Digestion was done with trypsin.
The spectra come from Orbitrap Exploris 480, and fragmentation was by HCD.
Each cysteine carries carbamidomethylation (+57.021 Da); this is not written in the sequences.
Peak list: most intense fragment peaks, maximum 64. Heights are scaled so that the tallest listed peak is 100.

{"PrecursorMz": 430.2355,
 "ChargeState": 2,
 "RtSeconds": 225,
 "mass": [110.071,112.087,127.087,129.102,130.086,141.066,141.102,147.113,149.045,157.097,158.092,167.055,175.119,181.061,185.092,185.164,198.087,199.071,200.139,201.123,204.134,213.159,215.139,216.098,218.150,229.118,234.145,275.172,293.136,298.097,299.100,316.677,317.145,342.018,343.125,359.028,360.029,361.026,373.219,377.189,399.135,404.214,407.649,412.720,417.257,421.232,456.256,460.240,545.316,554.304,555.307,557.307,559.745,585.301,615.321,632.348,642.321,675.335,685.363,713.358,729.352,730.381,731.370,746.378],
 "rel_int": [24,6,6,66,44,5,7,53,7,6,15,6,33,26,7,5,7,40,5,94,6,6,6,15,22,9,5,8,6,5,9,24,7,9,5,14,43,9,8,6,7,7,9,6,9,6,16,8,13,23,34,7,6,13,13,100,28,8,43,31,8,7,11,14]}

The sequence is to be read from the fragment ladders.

In neutral form, the 2+ precursor at m/z 430.2355 has a mass of 858.456 Da.

The y-ion series, read from the C-terminus, with a start of 19.018 (water plus a proton):
y1 147.113: +128.095 = K
y2 218.150: +71.037 = A
y3 275.172: +57.022 = G
y4 404.214: +129.042 = E
y 746.378: +342.164 = a gap consistent with R + W
Interval from the last y ion to the full peptide (MH+): 113.09 = L/I

Reading the b ions from the N-terminus, with a proton (1.007) as the start:
b 456.256: +455.249 = an unassigned stretch
b 585.301: +129.045 = E
b 642.321: +57.020 = G
b 713.358: +71.037 = A
How far from the last b ion to MH+ minus water? 128.10 = K

Sequence with mass gaps: L[342.164 Da]EGAK. I and L are not distinguished.

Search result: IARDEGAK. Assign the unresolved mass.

342.164 = ARD (calculated 342.165)
Whole peptide: calculated 858.456 Da, measured 858.456.

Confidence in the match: 99%
Peak annotations: 201.123 = y2-NH3, 129.102 = y1-H2O, 147.113 = y1, 130.086 = y1-NH3, 685.363 = a7, 713.358 = b7, 642.321 = b6, 218.150 = y2, 456.256 = b4, 746.378 = y7, 585.301 = b5, 729.352 = y7-NH3, 275.172 = y3, 404.214 = y4, 557.307 = a5, 421.232 = p-H2O++, 112.087 = Imm-R-NH3, 200.139 = y2-H2O